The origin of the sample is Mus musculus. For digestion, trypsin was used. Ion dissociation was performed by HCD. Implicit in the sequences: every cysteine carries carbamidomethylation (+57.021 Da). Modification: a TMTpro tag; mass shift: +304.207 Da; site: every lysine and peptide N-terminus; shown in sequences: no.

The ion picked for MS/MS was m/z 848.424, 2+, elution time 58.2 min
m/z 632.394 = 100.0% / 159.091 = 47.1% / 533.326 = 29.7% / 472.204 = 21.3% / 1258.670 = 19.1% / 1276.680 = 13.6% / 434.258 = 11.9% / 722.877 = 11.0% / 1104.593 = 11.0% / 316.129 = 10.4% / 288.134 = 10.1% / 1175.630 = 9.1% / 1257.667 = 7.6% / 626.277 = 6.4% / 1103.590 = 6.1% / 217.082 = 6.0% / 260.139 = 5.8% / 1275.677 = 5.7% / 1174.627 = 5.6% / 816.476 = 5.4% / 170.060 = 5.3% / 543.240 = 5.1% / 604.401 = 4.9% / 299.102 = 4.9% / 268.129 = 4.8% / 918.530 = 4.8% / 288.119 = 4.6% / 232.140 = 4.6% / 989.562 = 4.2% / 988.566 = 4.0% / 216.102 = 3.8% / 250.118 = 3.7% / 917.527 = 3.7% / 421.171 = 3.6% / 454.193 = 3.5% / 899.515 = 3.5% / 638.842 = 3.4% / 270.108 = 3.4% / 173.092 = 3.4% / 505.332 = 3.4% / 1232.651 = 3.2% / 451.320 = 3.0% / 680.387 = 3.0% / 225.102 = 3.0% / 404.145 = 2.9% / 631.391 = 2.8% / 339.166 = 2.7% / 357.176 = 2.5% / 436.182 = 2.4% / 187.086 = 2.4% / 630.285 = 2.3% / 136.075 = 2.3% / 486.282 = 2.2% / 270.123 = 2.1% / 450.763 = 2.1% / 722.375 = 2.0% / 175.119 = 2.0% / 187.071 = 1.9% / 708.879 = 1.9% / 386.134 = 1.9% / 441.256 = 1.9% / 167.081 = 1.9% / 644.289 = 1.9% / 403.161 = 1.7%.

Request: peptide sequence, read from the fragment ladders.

With a charge of 2+, the precursor at m/z 848.424 amounts to 1694.833 Da as a neutral molecule.

In the b series, reading runs from the N-terminus and begins at a proton (1.007):
b1 434.258: +433.251 = E with the terminal +304.21
b2 533.326: +99.068 = V
b3 632.394: +99.068 = V
b5 816.476: +184.082 = a gap, perhaps P + S
b6 917.527: +101.051 = T
b7 988.566: +71.039 = A
b8 1103.590: +115.024 = D
b9 1174.627: +71.037 = A
b10 1275.677: +101.050 = T
Beyond the last b ion, up to the whole peptide (MH+, less water): 402.15 = a gap, not read here

What the steps support is EVV(184.082 Da)TADAT(402.15 Da); they leave the rest open.

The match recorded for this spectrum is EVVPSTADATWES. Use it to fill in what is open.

- PS: calculated 184.085, observed 184.082
- WES: calculated 402.154, observed 402.15
Total: 1694.832 Da calculated, 1694.833 Da from the precursor.

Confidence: very strong
Assignments: Imm-W (159.09) | internal TA (173.09) | internal AD (187.07) | y2-H2O+ (217.08) | internal TW-CO (260.14) | internal TAD-H2O (270.11) | internal TW-H2O (270.12) | internal TAD (288.12) | internal TW (288.13) | internal WE (316.13) | internal PSTA (357.18) | y3-H2O+ (403.16) | y3+ (421.17) | b1+ (434.26) | internal PSTAD (472.20) | a2+ (505.33) | b2+ (533.33) | internal PSTADA (543.24) | a3+ (604.40) | b3+ (632.39) | b5+ (816.48) | b6-H2O+ (899.52) | b6+ (917.53) | b7+ (988.57) | b7+ isotope (989.56) | b8+ (1103.59) | b9+ (1174.63) | b10-H2O+ (1257.67) | b10+ (1275.68)